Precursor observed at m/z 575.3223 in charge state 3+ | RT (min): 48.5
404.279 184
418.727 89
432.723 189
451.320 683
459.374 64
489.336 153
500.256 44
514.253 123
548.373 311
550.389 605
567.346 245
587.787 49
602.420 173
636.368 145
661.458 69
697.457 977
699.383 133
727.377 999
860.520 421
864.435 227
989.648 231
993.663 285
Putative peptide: (+304.21)-VYC(+57.02)HYFVK(+304.21)
Estimated probability: 0.99
Mods: a TMTpro tag on the N-terminus, carbamidomethylation on C3 and a TMTpro tag on K8; Calculated mass: 1722.9413 Da; Precursor error: +2.2 ppm; Explained intensity: 76%; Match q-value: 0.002; Organism: Homo sapiens
Peaks accounted for: y1 at 451.320 | y2 at 550.389 | y3 at 697.457 | y4 at 860.520 | b1 at 404.279 | b2 at 567.346 | b3 at 727.377 | b4 at 864.435 | b4++ at 432.723 | b5++ at 514.253 | b6++ at 587.787 | a3 at 699.383

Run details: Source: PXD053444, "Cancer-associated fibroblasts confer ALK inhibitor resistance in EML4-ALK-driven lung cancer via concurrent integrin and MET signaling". The sample is from Homo sapiens. The study asks how cancer-associated fibroblasts make EML4-ALK-driven non-small cell lung cancer cells resistant to ALK kinase inhibitors. Cell-type-specific labelling with amino acid precursors (CTAP) was combined with TMTpro 16-plex expression proteomics to compare cancer cells in monoculture and in coculture with fibroblasts, treated with vehicle (DMSO) or an ALK inhibitor, with 4 replicates each. All runs here are high-pH fractions of one multiplexed pool. Recorded for this sample: run type: fraction series; extract: whole proteome (no phospho-enrichment); tmt channels: vehicle (DMSO) or ALK inhibitor (AL1), monoculture or coculture with fibroblasts, 4 replicates each; fraction: 02. Digestion was done with trypsin. The instrument used was Q Exactive.